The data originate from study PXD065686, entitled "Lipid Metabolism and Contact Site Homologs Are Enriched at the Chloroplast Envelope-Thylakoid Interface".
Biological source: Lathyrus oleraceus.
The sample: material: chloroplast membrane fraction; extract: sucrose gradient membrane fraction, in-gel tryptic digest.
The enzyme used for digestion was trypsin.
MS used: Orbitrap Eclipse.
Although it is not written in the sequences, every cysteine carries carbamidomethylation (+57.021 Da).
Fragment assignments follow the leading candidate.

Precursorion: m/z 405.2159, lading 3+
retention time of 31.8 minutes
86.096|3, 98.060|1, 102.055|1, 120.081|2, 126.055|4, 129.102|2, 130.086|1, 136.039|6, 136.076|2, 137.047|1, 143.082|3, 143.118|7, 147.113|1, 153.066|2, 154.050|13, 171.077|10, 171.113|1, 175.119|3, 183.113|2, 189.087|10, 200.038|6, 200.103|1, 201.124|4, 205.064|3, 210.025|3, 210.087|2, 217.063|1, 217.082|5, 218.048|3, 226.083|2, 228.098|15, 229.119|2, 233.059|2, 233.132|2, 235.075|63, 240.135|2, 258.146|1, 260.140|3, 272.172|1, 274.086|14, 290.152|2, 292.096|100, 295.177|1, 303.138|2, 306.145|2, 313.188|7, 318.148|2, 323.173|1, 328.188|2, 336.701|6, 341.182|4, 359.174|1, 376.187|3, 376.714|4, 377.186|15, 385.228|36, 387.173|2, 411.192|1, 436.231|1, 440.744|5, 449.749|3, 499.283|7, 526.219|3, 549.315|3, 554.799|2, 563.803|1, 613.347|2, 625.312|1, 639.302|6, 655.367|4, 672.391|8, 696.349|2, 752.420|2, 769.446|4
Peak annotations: 102.055 [imm(E)] | 120.081 [imm(F)] | 175.119 [y(1)] | 189.087 [a(2)] | 217.082 [b(2)] | 272.172 [y(2)] | 328.188 [y(5)-NH3++] | 336.701 [y(5)++] | 376.714 [y(6)-NH3++] | 385.228 [y(6)++] | 440.744 [y(7)-H2O++] | 449.749 [y(7)++] | 499.283 [y(8)++] | 554.799 [y(9)-H2O++] | 563.803 [y(9)++] | 639.302 [b(6)] | 655.367 [y(5)-NH3] | 672.391 [y(5)] | 752.420 [y(6)-NH3] | 769.446 [y(6)]
Potential peptides:
- SEVEPPFRPR (confidence 99%)
Monoisotopic mass: 1212.6251 Da; Precursor mass error: +0.6 ppm; Intensity explained: 25%; Cleavages seen: 8 of 9; Source protein: Uncharacterized protein (KIW84_057173, A0A9D4X2J3); Location: 2-11; Precursor neutral mass: 1212.626 Da; Order not fixed by the main ion series: F7-R8